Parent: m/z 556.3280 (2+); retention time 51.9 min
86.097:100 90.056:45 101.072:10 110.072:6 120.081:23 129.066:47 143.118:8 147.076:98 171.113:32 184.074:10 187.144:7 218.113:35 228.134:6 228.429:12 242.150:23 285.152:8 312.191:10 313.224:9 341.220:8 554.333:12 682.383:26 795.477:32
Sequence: IGAVGGVAGIVAGA [near certain]
Modifications: none | Elemental formula: C49H86N14O15 | Error: +1.6 ppm | Intensity explained: 85% | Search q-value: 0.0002 | Peptide ends: one end was not made by the enzyme | Order not shown by the fragments: I1-G2, G5-V7, A8-G9
Ions assigned: 90.06 [y1+] | 147.08 [y2+] | 218.11 [y3+] | 171.11 [b2+] | 242.15 [b3+] | 341.22 [b4+] | 554.33 [b7+] | 682.38 [b9+] | 795.48 [b10+] | 129.07 [y2-H2O+] | 143.12 [a2+] | 313.22 [a4+] | 228.13 [internal GAV] | 86.10 [immonium L/I]

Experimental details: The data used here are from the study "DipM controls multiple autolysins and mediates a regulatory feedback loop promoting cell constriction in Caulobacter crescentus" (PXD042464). Sample: Caulobacter vibrioides. The sample: strain: NA1000 derivative; material: cells; extract: anti-FLAG co-immunoprecipitation after formaldehyde crosslinking. Digested with trypsin. The measurements used Q Exactive Plus as the mass spectrometer and HCD for fragmentation.